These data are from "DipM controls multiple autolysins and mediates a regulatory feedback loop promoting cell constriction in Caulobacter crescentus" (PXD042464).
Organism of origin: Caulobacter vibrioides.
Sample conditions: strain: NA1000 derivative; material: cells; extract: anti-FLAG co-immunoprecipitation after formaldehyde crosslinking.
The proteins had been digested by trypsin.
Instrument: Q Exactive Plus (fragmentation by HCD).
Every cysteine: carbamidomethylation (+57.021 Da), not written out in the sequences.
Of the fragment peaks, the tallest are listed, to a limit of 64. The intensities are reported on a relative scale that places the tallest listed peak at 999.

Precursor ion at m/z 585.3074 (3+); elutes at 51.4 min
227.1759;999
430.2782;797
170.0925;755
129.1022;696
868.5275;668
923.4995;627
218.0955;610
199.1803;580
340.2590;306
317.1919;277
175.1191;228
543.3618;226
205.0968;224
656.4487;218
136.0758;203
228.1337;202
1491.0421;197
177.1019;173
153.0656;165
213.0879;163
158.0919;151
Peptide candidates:
- FGVEMHNAPDLLLAAR [very likely]
Molecular formula: C78H124N22O22S
Backbone bonds with an ion: 7 of 15
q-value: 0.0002
From protein: ornithine decarboxylase (CCNA_00365, A0A0H3C6N1)
Position in protein: 153-168
Order not shown by the fragments: F1-G2, V3-A8, P9-D10
Identified fragments:
  158.09 y1-NH3+
  175.12 y1+
  177.10 a2+
  205.10 b2+
  317.19 y3+
  340.26 int LLL
  430.28 y4+
  543.36 y5+
  656.45 y6+
  868.53 y8+